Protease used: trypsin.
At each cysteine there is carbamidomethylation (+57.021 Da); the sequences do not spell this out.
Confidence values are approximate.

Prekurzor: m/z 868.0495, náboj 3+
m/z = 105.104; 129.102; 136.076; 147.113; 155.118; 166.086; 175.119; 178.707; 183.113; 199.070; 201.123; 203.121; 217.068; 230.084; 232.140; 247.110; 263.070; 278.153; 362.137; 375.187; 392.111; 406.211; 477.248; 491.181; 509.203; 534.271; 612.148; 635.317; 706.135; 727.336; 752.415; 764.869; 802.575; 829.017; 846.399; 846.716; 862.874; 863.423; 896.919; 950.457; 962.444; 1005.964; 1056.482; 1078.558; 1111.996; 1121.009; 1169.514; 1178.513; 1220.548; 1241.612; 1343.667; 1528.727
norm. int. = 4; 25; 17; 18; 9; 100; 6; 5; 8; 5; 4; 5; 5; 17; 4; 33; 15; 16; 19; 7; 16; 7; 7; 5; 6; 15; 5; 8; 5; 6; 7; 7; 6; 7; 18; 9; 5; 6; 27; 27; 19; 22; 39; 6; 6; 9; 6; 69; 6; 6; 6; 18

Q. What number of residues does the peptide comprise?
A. Length: 23 residues.

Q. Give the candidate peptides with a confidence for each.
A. VM[Oxidation]DETSMTYGETYKSEVTGAQMK, 0.99

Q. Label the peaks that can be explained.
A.
y(1)	147.11
y(2)	278.15
y(3)	406.21
y(4)	477.25
y(5)	534.27
y(6)	635.32
y(8)	863.42
y(9)	950.46
y(10)	1078.56
y(11)	1241.61
y(14)	1528.73
y(14)^2+	764.87
y(15)^2+	846.40
y(16)^2+	896.92
y(17)^2+	962.44
y(18)^2+	1005.96
y(19)^2+	1056.48
y(20)^2+	1121.01
y(21)^2+	1178.51
b(2)	247.11
b(3)	362.14
b(4)	491.18
y(1)-H2O	129.10
y(20)-H2O^2+	1112.00
y(21)-H2O^2+	1169.51
b(2)-CH4SO	183.11
parent-CH4SO^3+	846.72
internal VT	201.12
internal M[Oxidation]D	263.07
internal M[Oxidation]DE	392.11
imm Y	136.08

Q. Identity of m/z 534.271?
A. m/z 534.271 is assigned as y(5), that is, the last 5 residues (GAQMK), charge 1+.

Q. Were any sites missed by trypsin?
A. Yes; the enzyme missed 1, after K14.